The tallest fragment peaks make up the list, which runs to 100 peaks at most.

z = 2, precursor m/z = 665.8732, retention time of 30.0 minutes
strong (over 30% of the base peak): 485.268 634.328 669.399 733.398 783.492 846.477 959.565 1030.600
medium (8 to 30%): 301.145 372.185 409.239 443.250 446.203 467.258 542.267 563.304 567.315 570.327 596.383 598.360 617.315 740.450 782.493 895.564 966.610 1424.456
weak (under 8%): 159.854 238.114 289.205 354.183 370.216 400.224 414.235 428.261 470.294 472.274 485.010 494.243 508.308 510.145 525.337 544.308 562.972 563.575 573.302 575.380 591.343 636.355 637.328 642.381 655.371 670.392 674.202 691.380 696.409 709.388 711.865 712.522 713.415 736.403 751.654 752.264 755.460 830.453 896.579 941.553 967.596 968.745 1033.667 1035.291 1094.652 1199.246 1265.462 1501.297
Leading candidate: TAQAILVAAGM(+15.99)LR
Chance of being right: 99%
Theoretical neutral mass: 1329.7439 Da; Precursor error: -9.0 ppm; Explained intensity: 51%; Protein: Uncharacterized protein (PDIGIT_LOCUS12450, A0A9W4UQT6); Species: Periconia digitata; Observed mass: 1329.732 Da
Ions assigned:
846.477: y8
634.328: y6
733.398: y7
1030.600: y10
959.565: y9
485.268: b5
669.399: y7-CH4SO
372.185: b4
895.564: y9-CH4SO
301.145: b3
467.258: b5-H2O
428.261: y4-CH4SO

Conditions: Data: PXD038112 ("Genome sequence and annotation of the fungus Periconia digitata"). Source species: Periconia digitata. Sample details: strain: Y3 (CNCM I-4278); material: mycelium. For digestion, trypsin was used. These spectra were measured on timsTOF Pro.